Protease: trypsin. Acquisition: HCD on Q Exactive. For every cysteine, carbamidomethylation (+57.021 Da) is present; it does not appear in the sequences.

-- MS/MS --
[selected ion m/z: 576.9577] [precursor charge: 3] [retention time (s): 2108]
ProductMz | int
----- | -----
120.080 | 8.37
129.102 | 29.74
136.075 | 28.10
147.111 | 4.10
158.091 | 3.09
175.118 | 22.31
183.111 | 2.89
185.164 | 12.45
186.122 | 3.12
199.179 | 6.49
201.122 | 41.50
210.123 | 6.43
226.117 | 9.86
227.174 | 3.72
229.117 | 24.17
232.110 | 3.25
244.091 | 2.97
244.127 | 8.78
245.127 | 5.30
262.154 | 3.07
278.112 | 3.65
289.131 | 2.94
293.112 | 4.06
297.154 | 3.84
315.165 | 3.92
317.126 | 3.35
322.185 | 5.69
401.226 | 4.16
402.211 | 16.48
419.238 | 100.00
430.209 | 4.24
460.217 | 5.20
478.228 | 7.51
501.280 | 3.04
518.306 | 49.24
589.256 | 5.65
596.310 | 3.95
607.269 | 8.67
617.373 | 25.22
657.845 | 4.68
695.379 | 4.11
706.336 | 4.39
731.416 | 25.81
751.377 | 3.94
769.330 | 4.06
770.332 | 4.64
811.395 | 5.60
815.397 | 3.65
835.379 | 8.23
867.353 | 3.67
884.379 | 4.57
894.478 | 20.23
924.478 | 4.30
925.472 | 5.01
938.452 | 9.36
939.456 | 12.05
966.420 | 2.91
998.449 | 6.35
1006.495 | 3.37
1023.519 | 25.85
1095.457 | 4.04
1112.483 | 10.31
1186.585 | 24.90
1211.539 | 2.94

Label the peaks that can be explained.
y1 175.118 | y2 322.185 | y3 419.238 | y3^2+ 210.123 | y4 518.306 | y5 617.373 | y6 731.416 | y7 894.478 | y8 1023.519 | y9 1186.585 | y10^2+ 657.845 | y13^2+ 815.397 | b2 229.117 | b6 706.336 | b7 835.379 | b8 998.449 | b9 1112.483 | y1-NH3 158.091 | y3-H2O 401.226 | y3-NH3 402.211 | y4-NH3 501.280 | y8-NH3 1006.495 | b9-NH3 1095.457 | a2 201.122 | internal DK 244.127 | internal PF 245.127 | internal YN 278.112 | internal YE 293.112 | internal ADK 315.165 | internal ADKY 478.228 | Imm-F 120.080 | Imm-Y 136.075

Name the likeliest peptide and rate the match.
VEADKYEYNVVPFR
ID confidence: 99%

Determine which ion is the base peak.
mz=419.238; ion=y3; description=the last 3 residues (PFR), charge 1+